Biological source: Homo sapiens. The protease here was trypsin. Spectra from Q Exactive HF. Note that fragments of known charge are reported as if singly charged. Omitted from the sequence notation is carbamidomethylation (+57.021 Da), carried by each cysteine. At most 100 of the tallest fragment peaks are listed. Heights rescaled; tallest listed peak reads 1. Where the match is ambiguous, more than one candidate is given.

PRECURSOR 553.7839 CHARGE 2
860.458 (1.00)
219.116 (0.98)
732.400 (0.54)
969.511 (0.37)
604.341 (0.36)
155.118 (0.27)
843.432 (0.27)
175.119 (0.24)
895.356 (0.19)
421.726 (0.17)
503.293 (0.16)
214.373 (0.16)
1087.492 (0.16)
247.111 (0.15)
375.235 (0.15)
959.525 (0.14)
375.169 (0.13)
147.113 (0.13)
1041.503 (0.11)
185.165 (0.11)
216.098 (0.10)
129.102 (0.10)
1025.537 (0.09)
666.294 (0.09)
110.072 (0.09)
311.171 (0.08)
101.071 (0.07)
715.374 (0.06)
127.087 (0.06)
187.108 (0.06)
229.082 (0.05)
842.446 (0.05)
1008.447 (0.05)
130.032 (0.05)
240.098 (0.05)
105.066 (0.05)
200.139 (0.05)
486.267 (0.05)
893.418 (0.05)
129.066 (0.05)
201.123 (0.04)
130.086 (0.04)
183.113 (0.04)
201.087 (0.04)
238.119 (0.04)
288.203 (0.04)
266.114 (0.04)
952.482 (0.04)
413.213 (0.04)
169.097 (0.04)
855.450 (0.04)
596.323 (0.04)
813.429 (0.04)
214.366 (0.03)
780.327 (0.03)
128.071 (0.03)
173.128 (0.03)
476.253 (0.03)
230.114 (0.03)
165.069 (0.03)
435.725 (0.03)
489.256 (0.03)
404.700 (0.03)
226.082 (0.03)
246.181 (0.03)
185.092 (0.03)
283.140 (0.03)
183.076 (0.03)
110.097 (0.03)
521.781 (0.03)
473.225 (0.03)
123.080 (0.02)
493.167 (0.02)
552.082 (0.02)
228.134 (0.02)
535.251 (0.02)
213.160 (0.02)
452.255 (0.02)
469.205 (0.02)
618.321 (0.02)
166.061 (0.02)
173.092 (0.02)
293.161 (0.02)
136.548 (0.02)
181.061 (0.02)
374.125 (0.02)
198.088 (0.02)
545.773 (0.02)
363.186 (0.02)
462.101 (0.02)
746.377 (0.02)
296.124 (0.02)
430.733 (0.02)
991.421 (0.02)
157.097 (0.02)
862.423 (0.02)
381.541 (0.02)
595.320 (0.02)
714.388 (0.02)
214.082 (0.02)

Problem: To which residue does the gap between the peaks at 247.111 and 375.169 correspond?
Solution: That is a gap of 128.058, so it matches glutamine (Q) (residue mass 128.059).

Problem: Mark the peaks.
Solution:
- 175.119: y1
- 288.203: y2
- 375.235: y3
- 503.293: y4
- 604.341: y5
- 732.400: y6
- 860.458: y7
- 430.733: y7 2+
- 959.525: y8
- 247.111: b2
- 375.169: b3
- 486.267: y4-NH3
- 714.388: y6-H2O
- 715.374: y6-NH3
- 842.446: y7-H2O
- 843.432: y7-NH3
- 421.726: y7-H2O 2+
- 183.113: b2-CH4SO
- 311.171: b3-CH4SO
- 219.116: a2
- 173.128: int SL-CO
- 198.088: int QS-H2O
- 200.139: int VQ-CO
- 201.123: int SL
- 216.098: int QS
- 228.134: int VQ
- 230.114: int QT
- 101.071: Q immonium

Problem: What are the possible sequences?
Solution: {"M[Oxidation]VQQTQSLR": "high, 99%"}